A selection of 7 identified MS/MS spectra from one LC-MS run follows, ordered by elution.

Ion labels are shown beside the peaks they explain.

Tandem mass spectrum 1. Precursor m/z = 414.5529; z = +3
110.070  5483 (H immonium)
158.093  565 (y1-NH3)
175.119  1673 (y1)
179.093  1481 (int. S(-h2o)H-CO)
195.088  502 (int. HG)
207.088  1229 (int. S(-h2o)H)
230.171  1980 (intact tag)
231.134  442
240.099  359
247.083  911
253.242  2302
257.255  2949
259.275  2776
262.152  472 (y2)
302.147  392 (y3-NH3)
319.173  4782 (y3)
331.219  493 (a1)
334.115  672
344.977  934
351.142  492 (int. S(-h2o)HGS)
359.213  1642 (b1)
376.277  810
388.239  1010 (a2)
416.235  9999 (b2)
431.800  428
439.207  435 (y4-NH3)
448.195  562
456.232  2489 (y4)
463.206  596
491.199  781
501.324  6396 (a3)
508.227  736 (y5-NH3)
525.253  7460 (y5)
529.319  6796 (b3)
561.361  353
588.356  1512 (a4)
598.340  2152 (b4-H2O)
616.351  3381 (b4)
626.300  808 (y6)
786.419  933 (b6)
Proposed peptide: (tmt)-EGLSTS(-h2o)HGSR
How sure: 90%
Precursor error: +0.5 ppm

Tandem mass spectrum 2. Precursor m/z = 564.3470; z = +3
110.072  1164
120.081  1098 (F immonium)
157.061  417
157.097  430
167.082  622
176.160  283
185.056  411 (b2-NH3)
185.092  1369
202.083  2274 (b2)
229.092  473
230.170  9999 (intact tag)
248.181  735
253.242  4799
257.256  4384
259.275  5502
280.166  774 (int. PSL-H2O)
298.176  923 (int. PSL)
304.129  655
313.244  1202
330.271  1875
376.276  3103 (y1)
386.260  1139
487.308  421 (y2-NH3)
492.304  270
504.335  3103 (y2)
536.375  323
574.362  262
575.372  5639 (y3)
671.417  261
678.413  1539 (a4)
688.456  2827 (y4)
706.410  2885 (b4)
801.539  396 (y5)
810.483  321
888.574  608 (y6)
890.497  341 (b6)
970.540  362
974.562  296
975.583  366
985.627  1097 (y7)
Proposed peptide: SNFK(tmt)PSLLAQK(tmt)
How sure: 99%
Precursor error: +0.5 ppm
Source protein: AP-2 complex subunit mu-1 (MGAL_10B009469, A0A8B6CLT6)
Protein positions: 45-55

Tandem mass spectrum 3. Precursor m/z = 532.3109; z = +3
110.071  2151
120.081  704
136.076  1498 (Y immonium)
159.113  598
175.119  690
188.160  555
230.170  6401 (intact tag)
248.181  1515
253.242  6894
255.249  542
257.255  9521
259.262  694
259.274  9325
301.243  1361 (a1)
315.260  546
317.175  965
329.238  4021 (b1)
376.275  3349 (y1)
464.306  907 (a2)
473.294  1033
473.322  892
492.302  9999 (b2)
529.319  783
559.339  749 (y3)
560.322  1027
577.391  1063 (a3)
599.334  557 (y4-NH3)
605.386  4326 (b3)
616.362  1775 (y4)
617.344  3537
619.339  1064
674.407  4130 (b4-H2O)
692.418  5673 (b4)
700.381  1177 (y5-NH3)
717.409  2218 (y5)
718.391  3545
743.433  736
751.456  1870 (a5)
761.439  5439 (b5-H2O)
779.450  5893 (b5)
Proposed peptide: (tmt)-VYISSVTGNS(-h2o)K(tmt)
How sure: 85%
Precursor error: -1.5 ppm
Source protein: SH3 domain-binding glutamic acid-rich protein (MGAL_10B067948, A0A8B6E8T3)
Protein positions: 5-15

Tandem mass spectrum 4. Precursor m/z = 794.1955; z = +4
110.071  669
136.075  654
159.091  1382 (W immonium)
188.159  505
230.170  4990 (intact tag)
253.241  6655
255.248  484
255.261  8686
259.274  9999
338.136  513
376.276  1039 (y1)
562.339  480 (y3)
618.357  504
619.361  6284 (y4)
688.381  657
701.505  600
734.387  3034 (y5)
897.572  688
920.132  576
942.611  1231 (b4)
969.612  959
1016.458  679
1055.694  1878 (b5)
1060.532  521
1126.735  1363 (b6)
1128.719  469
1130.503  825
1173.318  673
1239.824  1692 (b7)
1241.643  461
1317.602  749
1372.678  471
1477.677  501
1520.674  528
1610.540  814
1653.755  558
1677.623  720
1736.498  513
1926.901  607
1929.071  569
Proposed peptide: (tmt)-LK(tmt)NQIALWNGPDNC(cam)K(tmt)N(deam)GGEK(tmt)
How sure: 90%
Precursor error: +1.7 ppm
Source protein: Uncharacterized protein (MGAL_10B060991, A0A8B6EX90)
Protein positions: 46-65

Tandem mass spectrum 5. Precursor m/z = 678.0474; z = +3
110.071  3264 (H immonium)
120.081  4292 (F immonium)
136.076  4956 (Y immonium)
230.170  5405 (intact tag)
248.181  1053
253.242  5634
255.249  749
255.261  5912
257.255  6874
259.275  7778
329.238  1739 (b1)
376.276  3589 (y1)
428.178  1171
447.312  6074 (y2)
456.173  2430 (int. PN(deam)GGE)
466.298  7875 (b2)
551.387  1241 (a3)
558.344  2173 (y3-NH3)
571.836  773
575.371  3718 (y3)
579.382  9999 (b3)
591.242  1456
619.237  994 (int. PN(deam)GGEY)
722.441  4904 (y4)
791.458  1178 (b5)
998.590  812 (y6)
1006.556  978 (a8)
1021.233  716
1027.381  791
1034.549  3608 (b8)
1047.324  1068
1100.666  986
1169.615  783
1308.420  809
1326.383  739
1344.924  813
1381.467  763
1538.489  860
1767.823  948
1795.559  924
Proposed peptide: (tmt)-VHLPN(deam)GGEYLFQAK(tmt)
How sure: 90%
Precursor error: +0.4 ppm
Source protein: Spectrin beta chain (MGAL_10B079156, A0A8B6DFL6)
Protein positions: 2360-2373

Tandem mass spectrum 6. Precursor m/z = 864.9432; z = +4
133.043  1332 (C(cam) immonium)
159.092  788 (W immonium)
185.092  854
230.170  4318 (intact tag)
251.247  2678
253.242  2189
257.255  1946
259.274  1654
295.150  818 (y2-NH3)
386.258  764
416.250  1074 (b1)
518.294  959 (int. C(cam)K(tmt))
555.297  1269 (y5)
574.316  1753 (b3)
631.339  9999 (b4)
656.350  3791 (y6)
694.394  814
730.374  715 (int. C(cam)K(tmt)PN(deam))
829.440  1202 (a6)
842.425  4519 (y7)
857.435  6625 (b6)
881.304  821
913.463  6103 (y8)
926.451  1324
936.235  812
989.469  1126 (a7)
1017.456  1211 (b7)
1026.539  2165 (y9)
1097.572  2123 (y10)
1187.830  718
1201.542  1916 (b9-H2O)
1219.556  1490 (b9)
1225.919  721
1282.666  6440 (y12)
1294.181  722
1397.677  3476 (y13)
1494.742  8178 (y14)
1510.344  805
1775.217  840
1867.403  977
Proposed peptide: (tmt)-WGTGPEC(cam)TTILC(cam)K(tmt)PN(deam)GQAIAWTTAAHR
How sure: 90%
Precursor error: -1.4 ppm
Source protein: LTD domain-containing protein (MGAL_10B025541, A0A8B6BUK4)
Protein positions: 883-909

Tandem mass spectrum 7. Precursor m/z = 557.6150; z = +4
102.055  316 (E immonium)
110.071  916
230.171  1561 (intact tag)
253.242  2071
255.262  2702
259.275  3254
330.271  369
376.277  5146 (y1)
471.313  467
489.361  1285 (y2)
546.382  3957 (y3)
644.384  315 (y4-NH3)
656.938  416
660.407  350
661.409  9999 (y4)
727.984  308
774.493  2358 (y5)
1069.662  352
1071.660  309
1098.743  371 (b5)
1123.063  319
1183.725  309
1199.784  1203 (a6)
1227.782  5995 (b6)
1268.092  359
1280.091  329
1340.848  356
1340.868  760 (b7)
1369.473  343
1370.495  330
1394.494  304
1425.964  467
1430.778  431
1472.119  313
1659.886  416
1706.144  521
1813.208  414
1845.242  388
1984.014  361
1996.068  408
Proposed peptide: (tmt)-RK(tmt)EILEILIN(deam)GLK(tmt)
How sure: 90%
Precursor error: +1.1 ppm
Source protein: glutamine--fructose-6-phosphate transaminase (isomerizing) (MGAL_10B057027, A0A8B6ETS8)
Protein positions: 24-36

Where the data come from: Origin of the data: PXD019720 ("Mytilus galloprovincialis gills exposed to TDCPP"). Sample source (organism): Mytilus galloprovincialis. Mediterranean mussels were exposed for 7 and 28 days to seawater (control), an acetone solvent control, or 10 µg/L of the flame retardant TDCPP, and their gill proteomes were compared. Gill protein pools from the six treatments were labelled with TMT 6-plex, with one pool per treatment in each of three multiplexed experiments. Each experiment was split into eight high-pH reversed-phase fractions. Conditions of this sample: run type: fraction series; material: gills; mixed conditions: control, solvent control (acetone) and TDCPP 10 µg/L at 7 and 28 days; extract: high pH reversed-phase peptide fraction; fraction: fraction 7. The digestion used trypsin. Instrument = LTQ Orbitrap Elite.